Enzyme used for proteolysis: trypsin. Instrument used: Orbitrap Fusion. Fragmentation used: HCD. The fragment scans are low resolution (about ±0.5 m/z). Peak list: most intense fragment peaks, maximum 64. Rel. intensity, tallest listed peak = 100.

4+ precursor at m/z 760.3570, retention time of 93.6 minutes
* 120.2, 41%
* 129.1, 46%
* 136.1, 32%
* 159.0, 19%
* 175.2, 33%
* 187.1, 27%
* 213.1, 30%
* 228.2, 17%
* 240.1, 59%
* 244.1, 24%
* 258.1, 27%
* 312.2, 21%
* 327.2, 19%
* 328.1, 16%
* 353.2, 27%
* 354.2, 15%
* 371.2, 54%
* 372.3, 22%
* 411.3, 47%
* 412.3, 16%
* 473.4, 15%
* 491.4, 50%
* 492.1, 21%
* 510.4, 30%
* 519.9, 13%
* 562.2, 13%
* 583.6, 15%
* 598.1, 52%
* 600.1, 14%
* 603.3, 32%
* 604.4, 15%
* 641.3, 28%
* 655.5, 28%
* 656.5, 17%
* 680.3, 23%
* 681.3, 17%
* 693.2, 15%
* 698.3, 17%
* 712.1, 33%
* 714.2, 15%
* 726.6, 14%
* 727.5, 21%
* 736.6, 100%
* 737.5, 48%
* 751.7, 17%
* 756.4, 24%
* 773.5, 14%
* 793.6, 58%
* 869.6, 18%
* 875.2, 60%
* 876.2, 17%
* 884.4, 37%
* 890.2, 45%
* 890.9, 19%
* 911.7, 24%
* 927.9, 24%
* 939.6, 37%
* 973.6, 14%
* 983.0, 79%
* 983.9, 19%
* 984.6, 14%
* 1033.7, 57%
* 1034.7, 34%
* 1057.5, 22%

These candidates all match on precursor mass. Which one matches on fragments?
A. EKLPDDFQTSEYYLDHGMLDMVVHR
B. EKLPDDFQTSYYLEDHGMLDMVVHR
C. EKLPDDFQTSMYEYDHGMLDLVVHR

EKLPDDFQTSEYYLDHGMLDMVVHR, listed as A. Number of matched b and y ions: 27 for A, 23 for B and 20 for C.

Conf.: 0.99
Labelled peaks: 120.2: imm. F, 136.1: imm. Y, 175.2: y1+, 240.1: b2-H2O+, 258.1: b2+, 312.2: y2+, 371.2: b3+, 411.3: y3+, 412.3: y3+ iso1, 510.4: y4+, 641.3: y5+, 680.3: b6-H2O+ or b17+++, 698.3: b6+, 712.1: y12++, 727.5: b12++, 756.4: y6+, 793.6: y13++, 869.6: y7+, 875.2: y14++, 890.2: y22+++, 927.9: y23+++, 939.6: y15++, 973.6: b8+, 983.0: y16++, 1033.7: y17++, 1057.5: y9+